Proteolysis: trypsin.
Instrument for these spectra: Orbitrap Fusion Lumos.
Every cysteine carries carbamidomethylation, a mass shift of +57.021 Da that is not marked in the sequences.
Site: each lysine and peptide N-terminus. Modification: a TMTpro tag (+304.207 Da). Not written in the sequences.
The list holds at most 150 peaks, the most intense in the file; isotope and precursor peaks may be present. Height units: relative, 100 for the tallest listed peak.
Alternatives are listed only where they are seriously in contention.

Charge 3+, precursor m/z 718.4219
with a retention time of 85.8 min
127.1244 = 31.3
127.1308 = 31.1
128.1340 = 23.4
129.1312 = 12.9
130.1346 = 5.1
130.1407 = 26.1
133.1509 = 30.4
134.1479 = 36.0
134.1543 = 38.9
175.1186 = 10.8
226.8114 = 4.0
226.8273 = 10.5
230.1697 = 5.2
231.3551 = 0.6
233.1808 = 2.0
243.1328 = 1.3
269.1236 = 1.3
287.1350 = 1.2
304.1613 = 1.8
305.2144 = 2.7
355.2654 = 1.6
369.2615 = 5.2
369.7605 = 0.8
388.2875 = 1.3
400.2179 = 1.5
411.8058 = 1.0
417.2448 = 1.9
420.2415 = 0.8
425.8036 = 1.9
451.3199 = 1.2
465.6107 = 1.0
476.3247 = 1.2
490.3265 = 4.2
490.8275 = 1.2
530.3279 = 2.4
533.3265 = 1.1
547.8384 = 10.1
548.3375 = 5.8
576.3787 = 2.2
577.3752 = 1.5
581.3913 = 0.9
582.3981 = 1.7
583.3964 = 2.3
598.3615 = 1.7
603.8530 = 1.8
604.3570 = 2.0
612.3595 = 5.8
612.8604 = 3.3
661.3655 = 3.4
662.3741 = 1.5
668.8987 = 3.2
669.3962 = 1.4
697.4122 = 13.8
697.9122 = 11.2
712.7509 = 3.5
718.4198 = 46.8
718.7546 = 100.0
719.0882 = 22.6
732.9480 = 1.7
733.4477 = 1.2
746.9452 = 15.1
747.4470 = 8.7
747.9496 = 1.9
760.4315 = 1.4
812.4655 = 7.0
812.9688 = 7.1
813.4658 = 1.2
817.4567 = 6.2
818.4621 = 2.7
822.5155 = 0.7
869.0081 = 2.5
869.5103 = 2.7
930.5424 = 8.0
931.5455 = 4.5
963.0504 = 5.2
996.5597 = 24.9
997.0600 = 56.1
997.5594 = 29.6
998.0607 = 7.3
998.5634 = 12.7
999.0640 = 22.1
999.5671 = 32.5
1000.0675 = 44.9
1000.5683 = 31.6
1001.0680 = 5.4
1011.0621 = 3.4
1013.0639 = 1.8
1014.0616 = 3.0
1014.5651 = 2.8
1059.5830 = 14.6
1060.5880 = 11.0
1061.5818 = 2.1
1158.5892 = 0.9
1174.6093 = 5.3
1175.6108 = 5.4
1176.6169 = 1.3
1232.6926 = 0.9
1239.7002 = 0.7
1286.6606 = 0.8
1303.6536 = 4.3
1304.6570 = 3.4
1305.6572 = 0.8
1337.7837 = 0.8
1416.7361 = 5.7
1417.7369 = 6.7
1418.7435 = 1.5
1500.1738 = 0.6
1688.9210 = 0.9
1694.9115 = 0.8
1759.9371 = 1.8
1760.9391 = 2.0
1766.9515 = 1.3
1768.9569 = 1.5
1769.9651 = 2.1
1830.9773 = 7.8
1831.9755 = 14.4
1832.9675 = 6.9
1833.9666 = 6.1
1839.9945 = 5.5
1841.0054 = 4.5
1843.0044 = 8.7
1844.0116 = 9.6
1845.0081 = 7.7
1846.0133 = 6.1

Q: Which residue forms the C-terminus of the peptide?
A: R, arginine.

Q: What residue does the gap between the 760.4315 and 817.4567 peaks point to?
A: The observed gap, 57.0252, agrees with the residue mass of glycine (G), 57.0215.

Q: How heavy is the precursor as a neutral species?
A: Result 2152.244 Da; calc: (m/z − 1.00728) × 3.

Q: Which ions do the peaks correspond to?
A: {"175.1186": "y(1)", "304.1613": "y(2)", "417.2448": "y(3)", "530.3279": "y(4)", "661.3655": "y(5)", "760.4315": "y(6)", "817.4567": "y(7)", "930.5424": "y(8)", "1059.5830": "y(9)", "1174.6093": "y(10)", "1303.6536": "y(11)", "1416.7361": "y(12)", "369.2615": "b(1)^2+", "425.8036": "b(2)^2+", "490.3265": "b(3)^2+", "547.8384": "b(4)^2+", "612.3595": "b(5)^2+", "668.8987": "b(6)^2+", "697.4122": "b(7)^2+", "746.9452": "b(8)^2+", "812.4655": "b(9)^2+", "869.0081": "b(10)^2+", "287.1350": "y(2)-17", "400.2179": "y(3)-17", "712.7509": "parent-17^3+", "718.4198": "parent^3+", "305.2144": "whole tag", "127.1244": "reporter ion", "127.1308": "reporter ion", "128.1340": "reporter ion", "129.1312": "reporter ion", "130.1346": "reporter ion", "130.1407": "reporter ion", "133.1509": "reporter ion", "134.1479": "reporter ion", "134.1543": "reporter ion", "369.7605": "b(1)^2+ M+1", "490.8275": "b(3)^2+ M+1", "548.3375": "b(4)^2+ M+1", "612.8604": "b(5)^2+ M+1", "662.3741": "y(5) M+1", "669.3962": "b(6)^2+ M+1", "697.9122": "b(7)^2+ M+1", "718.7546": "parent^3+ M+1", "719.0882": "parent^3+ M+2", "747.4470": "b(8)^2+ M+1", "747.9496": "b(8)^2+ M+2", "812.9688": "b(9)^2+ M+1", "813.4658": "b(9)^2+ M+2", "818.4621": "y(7) M+1", "869.5103": "b(10)^2+ M+1", "931.5455": "y(8) M+1", "1060.5880": "y(9) M+1", "1175.6108": "y(10) M+1", "1176.6169": "y(10) M+2", "1304.6570": "y(11) M+1", "1305.6572": "y(11) M+2", "1417.7369": "y(12) M+1", "1418.7435": "y(12) M+2"}

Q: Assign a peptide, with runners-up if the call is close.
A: KLEDELGVMLLER, 0.99

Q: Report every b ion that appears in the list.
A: b1, b2, b3, b4, b5, b6, b7, b8, b9 and b10.

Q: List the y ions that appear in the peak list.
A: y1, y2, y3, y4, y5, y6, y7, y8, y9, y10, y11 and y12.

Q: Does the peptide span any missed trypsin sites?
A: The enzyme failed to cut after K1, giving a count of 1.

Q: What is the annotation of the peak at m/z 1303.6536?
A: m/z 1303.6536: y(11), the last 11 residues (EDELGVMLLER), charge 1+.